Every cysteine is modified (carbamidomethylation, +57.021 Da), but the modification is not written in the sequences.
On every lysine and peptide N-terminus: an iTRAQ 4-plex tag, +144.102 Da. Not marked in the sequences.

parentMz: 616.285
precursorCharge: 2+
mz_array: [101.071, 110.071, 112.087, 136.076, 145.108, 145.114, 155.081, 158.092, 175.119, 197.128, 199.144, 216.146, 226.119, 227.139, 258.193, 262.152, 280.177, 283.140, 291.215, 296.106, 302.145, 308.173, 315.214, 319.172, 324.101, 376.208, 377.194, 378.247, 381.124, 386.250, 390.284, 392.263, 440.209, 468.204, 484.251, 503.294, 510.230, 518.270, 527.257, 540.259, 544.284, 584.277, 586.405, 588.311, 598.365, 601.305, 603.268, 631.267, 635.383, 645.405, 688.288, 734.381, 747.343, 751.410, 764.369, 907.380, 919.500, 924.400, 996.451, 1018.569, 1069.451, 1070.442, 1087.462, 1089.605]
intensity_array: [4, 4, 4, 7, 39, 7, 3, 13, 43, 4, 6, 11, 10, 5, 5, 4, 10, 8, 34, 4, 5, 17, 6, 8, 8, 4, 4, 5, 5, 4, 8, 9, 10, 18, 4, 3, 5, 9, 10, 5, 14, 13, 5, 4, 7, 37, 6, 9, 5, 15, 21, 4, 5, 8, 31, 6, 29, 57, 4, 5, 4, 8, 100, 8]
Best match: YCYGPQGSR (prob. 0.99)
Monoisotopic mass: 1230.5573 Da
Intensity explained: 55%
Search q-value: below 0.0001
Protein match: Isoform 2 of Peptidyl-prolyl cis-trans isomerase FKBP8 (Fkbp8, O35465-2)
Location: 167-175
Observed mass: 1230.555 Da
Order taken from the database: P5-Q6
Matched peaks: y8+ 924.40; y1+ 175.12; whole tag 145.11; y6+ 601.31; y7+ 764.37; b4+ 688.29; b2+ 468.20; b1+ 308.17; y5+ 544.28; y1-NH3+ 158.09; y6-NH3+ 584.28; a1+ 280.18; int PQ 226.12; a2+ 440.21; y5-NH3+ 527.26; b3+ 631.27; y3+ 319.17; int GPQ 283.14; int CY 324.10; Y immonium 136.08; y8-NH3+ 907.38; a3+ 603.27; y7-NH3+ 747.34; y3-NH3+ 302.15; int CYG 381.12; Q immonium 101.07; int CY-CO 296.11; y2+ 262.15; R-NH3 immonium 112.09; int GP 155.08

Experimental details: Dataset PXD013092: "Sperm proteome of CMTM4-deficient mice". Material from Mus musculus was analysed. Pooled sperm proteins reduced with DTT, alkylated with iodoacetamide, trypsin digested overnight, iTRAQ labelled; analysed on a Q Exactive. Sample details: material: sperm; itraq mix: Cmtm4 knockout and wild type. Enzymatic digestion was performed using trypsin. Acquisition instrument: Q Exactive.